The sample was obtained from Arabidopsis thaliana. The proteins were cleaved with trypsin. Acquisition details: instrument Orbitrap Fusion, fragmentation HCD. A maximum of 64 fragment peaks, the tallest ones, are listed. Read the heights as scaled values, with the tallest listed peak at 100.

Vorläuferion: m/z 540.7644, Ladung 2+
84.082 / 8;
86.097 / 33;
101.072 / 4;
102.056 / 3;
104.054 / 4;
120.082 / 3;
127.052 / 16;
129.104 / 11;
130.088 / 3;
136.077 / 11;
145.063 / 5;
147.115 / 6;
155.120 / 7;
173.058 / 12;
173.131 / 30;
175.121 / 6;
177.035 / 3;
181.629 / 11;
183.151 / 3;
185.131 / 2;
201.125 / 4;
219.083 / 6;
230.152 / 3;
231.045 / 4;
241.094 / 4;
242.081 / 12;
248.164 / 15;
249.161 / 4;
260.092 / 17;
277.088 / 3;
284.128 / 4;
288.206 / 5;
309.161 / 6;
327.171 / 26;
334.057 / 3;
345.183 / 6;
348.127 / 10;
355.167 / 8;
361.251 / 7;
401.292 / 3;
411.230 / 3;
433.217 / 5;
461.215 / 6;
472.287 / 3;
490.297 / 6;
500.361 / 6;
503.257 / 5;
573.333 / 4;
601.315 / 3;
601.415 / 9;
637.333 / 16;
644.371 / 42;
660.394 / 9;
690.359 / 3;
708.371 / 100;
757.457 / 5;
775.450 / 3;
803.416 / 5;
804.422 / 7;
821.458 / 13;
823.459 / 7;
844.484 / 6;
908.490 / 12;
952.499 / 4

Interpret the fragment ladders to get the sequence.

Precursor neutral mass is 1079.514 Da (m/z 540.7644, charge state 2+).

The y ladder begins at 19.018 (water plus a proton) and is read from the C-terminus:
y1 147.115: +128.097 = K
y2 248.164: +101.049 = T
y3 361.251: +113.087 = L/I
y4 490.297: +129.046 = E
y5 637.333: +147.036 = M(+15.99)
y6 708.371: +71.038 = A
y7 821.458: +113.087 = L/I
y8 908.490: +87.032 = S
From the final y ion to the whole peptide (MH+): 172.03 = a gap, perhaps D + G

Beginning at a proton (1.007), read the b ions from the N-terminus:
b2 173.058: +172.051 = a gap, perhaps D + G
b3 260.092: +87.034 = S

Together the steps give (172.051 Da)SLAM[Oxidation]ELTK, with each open stretch written as its mass. L stands for leucine or isoleucine, which have the same mass.

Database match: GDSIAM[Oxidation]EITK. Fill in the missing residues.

172.051 Da is GD, whose residues add up to 172.048.
Calculated mass 1079.517 Da; observed 1079.514 Da.

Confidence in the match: 99%
Peak identities:
- imm. K-NH3, 84.08
- imm. L/I, 86.10
- imm. E, 102.06
- imm. M, 104.05
- y1-H2O, 129.10
- y1-NH3, 130.09
- a2, 145.06
- y1, 147.12
- b2, 173.06
- int SI-CO, 173.13
- int IA, 185.13
- int SI, 201.13
- int AM[Oxidation], 219.08
- y2-H2O, 230.15
- b3-H2O, 242.08
- y2, 248.16
- b3, 260.09
- int M[Oxidation]E, 277.09
- int AM[Oxidation]E, 348.13
- b4-H2O, 355.17
- y3, 361.25
- y7++, 411.23
- int IAM[Oxidation]E, 461.22
- y4-H2O, 472.29
- y4, 490.30
- y9-H2O++, 503.26
- y5-CH4SO, 573.33
- y5, 637.33
- y6-CH4SO, 644.37
- y6-H2O, 690.36
- y6, 708.37
- y7-CH4SO, 757.46
- y7-NH3, 804.42
- y7, 821.46
- y8, 908.49